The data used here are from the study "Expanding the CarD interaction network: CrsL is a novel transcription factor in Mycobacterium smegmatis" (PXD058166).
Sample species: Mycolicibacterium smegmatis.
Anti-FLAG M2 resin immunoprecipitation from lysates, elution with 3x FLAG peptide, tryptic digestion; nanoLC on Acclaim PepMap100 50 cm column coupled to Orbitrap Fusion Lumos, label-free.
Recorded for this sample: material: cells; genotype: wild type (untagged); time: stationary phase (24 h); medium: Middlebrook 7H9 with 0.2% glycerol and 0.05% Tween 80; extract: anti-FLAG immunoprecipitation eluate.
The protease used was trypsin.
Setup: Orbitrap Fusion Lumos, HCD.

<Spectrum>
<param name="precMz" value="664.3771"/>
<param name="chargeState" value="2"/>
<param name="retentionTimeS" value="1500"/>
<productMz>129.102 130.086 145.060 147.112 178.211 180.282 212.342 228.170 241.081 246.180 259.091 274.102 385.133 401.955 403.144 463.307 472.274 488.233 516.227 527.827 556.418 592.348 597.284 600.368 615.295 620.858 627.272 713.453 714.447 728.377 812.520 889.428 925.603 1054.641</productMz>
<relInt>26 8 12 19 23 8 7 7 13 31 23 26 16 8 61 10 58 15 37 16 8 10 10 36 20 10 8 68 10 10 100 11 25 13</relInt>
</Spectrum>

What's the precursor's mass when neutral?
1326.740 Da. Working: subtract the proton mass 1.00728 from the m/z, then multiply by 2.

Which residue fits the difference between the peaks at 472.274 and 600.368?
The step is 128.094; lysine (K) has residue mass 128.095 and matches it.

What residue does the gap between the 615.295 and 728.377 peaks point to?
The separation is 113.082, consistent with leucine or isoleucine (L/I) at residue mass 113.084.

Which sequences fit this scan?
SGEEIVLKPEVK
Match confidence: 0.99

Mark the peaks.
812.520 is y7; 713.453 is y6; 403.144 is b4; 472.274 is y4; 516.227 is b5; 600.368 is y5; 246.180 is y2; 274.102 is b3; 129.102 is y1-H2O; 925.603 is y8; 259.091 is internal EE; 615.295 is b6; 147.112 is y1; 385.133 is b4-H2O; 527.827 is y9++; 488.233 is a5; 1054.641 is y9; 241.081 is internal EE-H2O; 145.060 is b2; 620.858 is y11++; 597.284 is b6-H2O; 463.307 is y8++; 728.377 is b7; 592.348 is y10++; 130.086 is y1-NH3; 228.170 is y2-H2O